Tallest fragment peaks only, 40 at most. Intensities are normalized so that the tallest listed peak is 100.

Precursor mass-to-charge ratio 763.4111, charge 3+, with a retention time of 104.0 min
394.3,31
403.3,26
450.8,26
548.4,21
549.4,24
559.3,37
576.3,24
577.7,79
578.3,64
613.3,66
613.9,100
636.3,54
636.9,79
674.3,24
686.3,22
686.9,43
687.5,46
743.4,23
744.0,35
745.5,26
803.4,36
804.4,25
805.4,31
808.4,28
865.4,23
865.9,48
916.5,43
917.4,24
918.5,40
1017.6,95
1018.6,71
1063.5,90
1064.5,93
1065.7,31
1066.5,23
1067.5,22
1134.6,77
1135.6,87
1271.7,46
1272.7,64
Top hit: [+304.2071]-AAEQTLVHAFLEDIEAAR, probability 99%
Formula: C95[13C]7H163N25[15N]2O32 | Theoretical neutral mass: 2287.2133 Da | Matched intensity: 57% | Bonds covered: 10 of 17
Identified fragments:
- 559.3: y5
- 674.3: y6
- 803.4: y7
- 916.5: y8
- 1063.5: y9
- 1134.6: y10
- 1271.7: y11
- 636.3: y11^2+
- 576.3: b3
- 805.4: b5
- 403.3: b5^2+
- 918.5: b6
- 1017.6: b7
- 577.7: b8^2+
- 613.3: b9^2+
- 686.9: b10^2+
- 743.4: b11^2+
- 808.4: b12^2+
- 865.9: b13^2+
- 548.4: a3
- 686.3: b4-H2O or y12^2+
- 917.4: y8 isotope
- 1018.6: b7 isotope

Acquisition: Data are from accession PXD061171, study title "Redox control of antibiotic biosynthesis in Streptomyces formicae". Organism of origin: Streptomyces formicae. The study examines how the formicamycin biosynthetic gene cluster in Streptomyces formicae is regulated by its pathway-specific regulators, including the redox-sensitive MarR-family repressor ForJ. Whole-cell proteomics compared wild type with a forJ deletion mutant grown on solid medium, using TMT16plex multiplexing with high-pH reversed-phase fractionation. Conditions of this sample: material: whole-cell biomass; medium: SFM agar; time: 5 days growth. The sample was digested using trypsin. Instrument: Orbitrap Eclipse; fragmentation: CID. Fragment masses are of low resolution, good to about 0.5 m/z.